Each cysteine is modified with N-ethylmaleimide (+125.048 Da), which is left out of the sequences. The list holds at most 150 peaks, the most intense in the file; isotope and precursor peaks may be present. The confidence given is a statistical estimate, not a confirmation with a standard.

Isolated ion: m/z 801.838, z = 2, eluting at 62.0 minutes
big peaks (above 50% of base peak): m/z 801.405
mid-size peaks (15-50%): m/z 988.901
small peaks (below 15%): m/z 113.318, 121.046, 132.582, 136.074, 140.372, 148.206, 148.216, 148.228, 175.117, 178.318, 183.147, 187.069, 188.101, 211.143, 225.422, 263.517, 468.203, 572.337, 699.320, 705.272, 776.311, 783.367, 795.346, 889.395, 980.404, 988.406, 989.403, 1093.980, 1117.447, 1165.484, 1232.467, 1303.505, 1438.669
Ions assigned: y1 +R at 175.117 | y6 at 705.272 | y7 +A at 776.311 | y8 +I at 889.395 | y9 +C at 1117.447 | y10 +D at 1232.467 | y11 +A at 1303.505 | b2 +EG at 187.069 | b5-H2O at 468.203
Rank 1: EGLADCIANDDGER [99%]
Mods: only the fixed ones
Molecular formula: C63H99N19O28S
Matched intensity: 19%
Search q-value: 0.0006

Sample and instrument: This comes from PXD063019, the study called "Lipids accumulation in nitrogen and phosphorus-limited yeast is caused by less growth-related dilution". Organisms in this study: Yarrowia lipolytica and Rhodotorula toruloides. Experimental condition: strain: IFO0880; material: cells; method: label-free data-dependent acquisition, Orbitrap Fusion Lumos. Digestion protease: trypsin. Fragmentation by HCD.